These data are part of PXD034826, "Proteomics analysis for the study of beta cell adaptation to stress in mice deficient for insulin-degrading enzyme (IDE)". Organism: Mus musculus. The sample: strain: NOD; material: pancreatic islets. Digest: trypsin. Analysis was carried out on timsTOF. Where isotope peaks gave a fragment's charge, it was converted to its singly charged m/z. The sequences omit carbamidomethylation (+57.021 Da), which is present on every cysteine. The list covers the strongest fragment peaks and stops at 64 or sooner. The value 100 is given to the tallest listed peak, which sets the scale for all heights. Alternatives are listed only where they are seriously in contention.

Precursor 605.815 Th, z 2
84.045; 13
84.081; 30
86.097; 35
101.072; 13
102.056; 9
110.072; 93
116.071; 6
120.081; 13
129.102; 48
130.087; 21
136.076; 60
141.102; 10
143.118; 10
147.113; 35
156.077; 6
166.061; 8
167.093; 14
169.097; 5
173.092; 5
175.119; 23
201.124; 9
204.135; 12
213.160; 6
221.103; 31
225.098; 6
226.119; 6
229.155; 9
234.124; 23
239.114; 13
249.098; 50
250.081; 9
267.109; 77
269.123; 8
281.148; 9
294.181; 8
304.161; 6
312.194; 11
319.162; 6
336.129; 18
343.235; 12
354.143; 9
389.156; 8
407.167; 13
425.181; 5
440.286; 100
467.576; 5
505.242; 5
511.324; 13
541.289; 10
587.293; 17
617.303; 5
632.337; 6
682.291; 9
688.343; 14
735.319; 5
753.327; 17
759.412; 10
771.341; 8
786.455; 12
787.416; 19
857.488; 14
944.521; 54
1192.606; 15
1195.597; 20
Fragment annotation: 84.05 Imm-E-H2O, 84.08 Imm-K-NH3, 101.07 Imm-Q, 102.06 a1, 110.07 Imm-H, 120.08 Imm-F, 129.10 y1-H2O, 130.09 y1-NH3, 141.10 internal-AP-CO, 147.11 y1, 169.10 internal-AP, 225.10 internal-HS, 229.16 y2-NH3, 239.11 a2, 249.10 b2-H2O, 267.11 b2, 294.18 internal-PPV, 336.13 b3-H2O, 343.24 y3, 354.14 b3, 407.17 b4-H2O, 425.18 b4, 440.29 y4, 511.32 y5, 541.29 y10 2+, 682.29 b6-H2O, 753.33 b7-H2O, 771.34 b7, 786.46 y7, 857.49 y8, 944.52 y9
Hits:
1. EHSAFQAPPVK	99%
Modified residues: none
Molecular formula: C55H83N15O16
Theoretical neutral mass: 1209.6142 Da
Explained intensity: 63%
Backbone bonds with an ion: 8 of 10
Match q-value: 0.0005
Protein: Translocating chain-associated membrane protein 1 (Tram1, Q91V04)
Location: 325-335
Protein's organism: Mus musculus
Neutral mass: 1209.615 Da